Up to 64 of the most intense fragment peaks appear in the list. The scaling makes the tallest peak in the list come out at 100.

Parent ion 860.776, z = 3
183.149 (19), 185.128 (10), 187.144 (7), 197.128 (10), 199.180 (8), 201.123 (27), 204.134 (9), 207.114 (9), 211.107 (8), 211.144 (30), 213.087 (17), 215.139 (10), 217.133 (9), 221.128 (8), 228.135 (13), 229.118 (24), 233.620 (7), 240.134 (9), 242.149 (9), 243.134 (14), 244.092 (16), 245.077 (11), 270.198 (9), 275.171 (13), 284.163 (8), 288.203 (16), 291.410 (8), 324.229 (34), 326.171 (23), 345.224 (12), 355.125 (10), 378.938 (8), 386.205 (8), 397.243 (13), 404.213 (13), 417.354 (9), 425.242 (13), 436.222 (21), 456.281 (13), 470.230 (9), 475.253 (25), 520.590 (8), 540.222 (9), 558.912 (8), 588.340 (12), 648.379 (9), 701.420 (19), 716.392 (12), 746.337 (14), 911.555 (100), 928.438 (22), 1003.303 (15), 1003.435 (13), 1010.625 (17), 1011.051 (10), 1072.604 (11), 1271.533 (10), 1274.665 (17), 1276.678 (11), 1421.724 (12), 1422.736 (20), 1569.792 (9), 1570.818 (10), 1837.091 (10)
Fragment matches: 204.134 [y2 +GK], 275.171 [y3 +A], 404.213 [y4 +E], 475.253 [y5 +A], 588.340 [y6 +I], 701.420 [y7 +L], 911.555 [y9 +PL], 456.281 [y9++], 1010.625 [y10 +V], 1271.533 [b12], 386.205 [y4-H2O], 470.230 [b5-H2O], 746.337 [b7-H2O], 324.229 [int. PLL], 425.242 [int. DLVP]
Candidate: TASLDEFADTGYADLVPLLIAEAGK
Match confidence: 90%
Molecular formula: C116H182N26O40; Bonds covered: 9 of 24; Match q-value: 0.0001; Protein: Lipoate-protein ligase A, putative (CT1342, Q8KCS1); Order not shown by the fragments: T1-Y12, A13-L15, P17-L18, G24-K25

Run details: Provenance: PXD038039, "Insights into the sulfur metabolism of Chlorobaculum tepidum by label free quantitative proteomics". Source organism: Chlorobaculum tepidum TLS. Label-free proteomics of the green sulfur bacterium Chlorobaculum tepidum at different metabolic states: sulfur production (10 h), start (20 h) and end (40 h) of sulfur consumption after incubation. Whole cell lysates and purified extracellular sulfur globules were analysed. The sample: material: whole cell lysate; time: 40 hours post incubation. Enzymatic digestion was performed using trypsin. Peptides were fragmented with HCD.